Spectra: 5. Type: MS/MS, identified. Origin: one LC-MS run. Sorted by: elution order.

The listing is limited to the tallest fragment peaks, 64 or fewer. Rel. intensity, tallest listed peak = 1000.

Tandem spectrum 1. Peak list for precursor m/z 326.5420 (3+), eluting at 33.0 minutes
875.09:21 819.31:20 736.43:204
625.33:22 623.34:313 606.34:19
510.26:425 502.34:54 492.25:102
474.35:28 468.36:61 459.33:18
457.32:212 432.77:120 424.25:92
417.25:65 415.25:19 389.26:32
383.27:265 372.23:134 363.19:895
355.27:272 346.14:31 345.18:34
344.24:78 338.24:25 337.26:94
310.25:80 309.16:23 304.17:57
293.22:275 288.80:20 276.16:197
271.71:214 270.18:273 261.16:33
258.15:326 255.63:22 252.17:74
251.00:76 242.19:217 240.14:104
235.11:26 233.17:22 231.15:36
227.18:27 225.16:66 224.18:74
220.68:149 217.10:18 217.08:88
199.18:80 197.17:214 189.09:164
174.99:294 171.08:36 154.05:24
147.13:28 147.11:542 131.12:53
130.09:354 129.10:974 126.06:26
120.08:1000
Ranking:
#1 LKILFSEK | 99%
Ions assigned:
m/z 120.08: imm(F)
m/z 129.10: y1-18
m/z 130.09: y1-17
m/z 147.11: y1
m/z 189.09: internal-SE-28
m/z 199.18: internal-IL-28
m/z 217.08: internal-SE
m/z 224.18: b2-18
m/z 225.16: b2-17
m/z 227.18: internal-IL
m/z 233.17: internal-LF-28
m/z 235.11: internal-FS
m/z 242.19: b2
m/z 255.63: y4^2
m/z 258.15: y2-18
m/z 261.16: internal-LF
m/z 276.16: y2
m/z 337.26: b3-18
m/z 338.24: b3-17
m/z 345.18: y3-18
m/z 355.27: b3
m/z 363.19: y3
m/z 424.25: y7-17^2
m/z 432.77: y7^2
m/z 468.36: b4
m/z 492.25: y4-18
m/z 502.34: internal-KILF
m/z 510.26: y4
m/z 623.34: y5
m/z 736.43: y6

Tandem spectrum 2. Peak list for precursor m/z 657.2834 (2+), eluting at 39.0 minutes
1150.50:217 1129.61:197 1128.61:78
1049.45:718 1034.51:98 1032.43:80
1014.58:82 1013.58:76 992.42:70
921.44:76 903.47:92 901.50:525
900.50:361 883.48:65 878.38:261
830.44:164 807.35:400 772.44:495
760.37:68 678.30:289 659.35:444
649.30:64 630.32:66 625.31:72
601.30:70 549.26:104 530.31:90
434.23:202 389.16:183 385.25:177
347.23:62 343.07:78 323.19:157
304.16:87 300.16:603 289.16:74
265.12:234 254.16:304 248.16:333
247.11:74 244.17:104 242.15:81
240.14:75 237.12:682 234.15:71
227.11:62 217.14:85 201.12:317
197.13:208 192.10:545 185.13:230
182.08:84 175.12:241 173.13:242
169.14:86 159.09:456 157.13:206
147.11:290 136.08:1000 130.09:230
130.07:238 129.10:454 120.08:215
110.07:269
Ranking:
#1 YTGNAEEDADTK | 99%
Ions assigned:
m/z 129.10: y1-18
m/z 130.09: y1-17
m/z 136.08: imm(Y)
m/z 147.11: y1
m/z 237.12: a2
m/z 247.11: b2-18
m/z 248.16: y2
m/z 265.12: b2
m/z 434.23: y4
m/z 549.26: y5
m/z 678.30: y6
m/z 807.35: y7
m/z 878.38: y8
m/z 992.42: y9
m/z 1032.43: y10-17
m/z 1049.45: y10
m/z 1150.50: y11

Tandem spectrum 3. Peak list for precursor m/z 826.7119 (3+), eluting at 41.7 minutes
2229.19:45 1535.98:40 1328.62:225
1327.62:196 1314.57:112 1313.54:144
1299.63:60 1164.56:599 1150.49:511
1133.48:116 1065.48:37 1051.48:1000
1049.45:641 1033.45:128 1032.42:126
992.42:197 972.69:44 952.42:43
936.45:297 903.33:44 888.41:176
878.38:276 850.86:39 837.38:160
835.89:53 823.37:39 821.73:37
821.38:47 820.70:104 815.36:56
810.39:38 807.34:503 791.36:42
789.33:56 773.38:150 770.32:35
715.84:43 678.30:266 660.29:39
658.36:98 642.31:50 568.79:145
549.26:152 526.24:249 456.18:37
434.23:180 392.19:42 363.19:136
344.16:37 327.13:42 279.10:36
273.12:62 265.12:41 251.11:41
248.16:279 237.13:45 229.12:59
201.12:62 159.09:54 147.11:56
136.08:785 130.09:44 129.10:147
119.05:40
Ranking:
#1 (ac)-YFERSIVDLYTGNAEEDADTK | 90%
Ions assigned:
m/z 129.10: y1-18
m/z 130.09: y1-17
m/z 136.08: imm(Y)
m/z 147.11: y1
m/z 201.12: internal-SI
m/z 229.12: internal-DL
m/z 237.13: internal-YT-28
m/z 248.16: y2
m/z 265.12: internal-YT
m/z 273.12: internal-TGN
m/z 344.16: internal-TGNA
m/z 363.19: y3
m/z 392.19: internal-DLY
m/z 434.23: y4
m/z 549.26: y5
m/z 660.29: y6-18
m/z 678.30: y6
m/z 789.33: y7-18
m/z 807.34: y7
m/z 878.38: y8
m/z 992.42: y9
m/z 1032.42: y10-17
m/z 1049.45: y10
m/z 1150.49: y11

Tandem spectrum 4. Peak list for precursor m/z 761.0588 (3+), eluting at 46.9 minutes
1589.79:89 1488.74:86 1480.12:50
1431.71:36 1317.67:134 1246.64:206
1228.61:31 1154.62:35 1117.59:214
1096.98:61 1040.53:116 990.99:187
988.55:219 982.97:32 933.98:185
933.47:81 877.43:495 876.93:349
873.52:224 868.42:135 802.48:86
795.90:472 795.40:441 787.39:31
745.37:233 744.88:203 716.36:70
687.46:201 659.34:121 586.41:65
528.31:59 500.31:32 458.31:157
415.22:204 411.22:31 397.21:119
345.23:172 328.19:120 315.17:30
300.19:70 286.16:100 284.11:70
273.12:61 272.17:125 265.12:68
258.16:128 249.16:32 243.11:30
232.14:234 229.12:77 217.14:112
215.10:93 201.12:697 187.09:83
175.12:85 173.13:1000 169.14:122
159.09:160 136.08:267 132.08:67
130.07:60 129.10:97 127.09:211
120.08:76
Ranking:
#1 SIVDLYTGNAEEDADTKTLLL | 90%
Ions assigned:
m/z 136.08: imm(Y)
m/z 173.13: a2
m/z 201.12: b2
m/z 215.10: internal-VD
m/z 229.12: internal-DL
m/z 243.11: internal-GNA
m/z 265.12: internal-YT
m/z 273.12: internal-TGN
m/z 300.19: b3
m/z 328.19: internal-IVD
m/z 397.21: b4-18
m/z 415.22: b4
m/z 500.31: a5
m/z 528.31: b5
m/z 745.37: y14^2
m/z 787.39: y15-17^2
m/z 795.90: y15^2
m/z 868.42: y16-18^2
m/z 877.43: y16^2
m/z 933.98: y17^2
m/z 982.97: y18-17^2

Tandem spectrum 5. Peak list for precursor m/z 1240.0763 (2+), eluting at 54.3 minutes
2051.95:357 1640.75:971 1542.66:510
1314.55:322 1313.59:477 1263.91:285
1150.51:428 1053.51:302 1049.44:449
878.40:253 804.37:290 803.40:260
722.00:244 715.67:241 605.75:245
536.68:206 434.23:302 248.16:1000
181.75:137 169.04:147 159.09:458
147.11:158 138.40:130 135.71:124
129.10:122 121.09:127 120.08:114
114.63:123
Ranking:
#1 (carb)-YFERSIVDLYTGNAEEDADTK | 90%
Ions assigned:
m/z 120.08: imm(F)
m/z 129.10: y1-18
m/z 147.11: y1
m/z 248.16: y2
m/z 434.23: y4
m/z 878.40: y8
m/z 1049.44: y10
m/z 1053.51: b8
m/z 1150.51: y11
m/z 1640.75: y15

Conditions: Species of origin: Homo sapiens. Method used for fragmentation: HCD.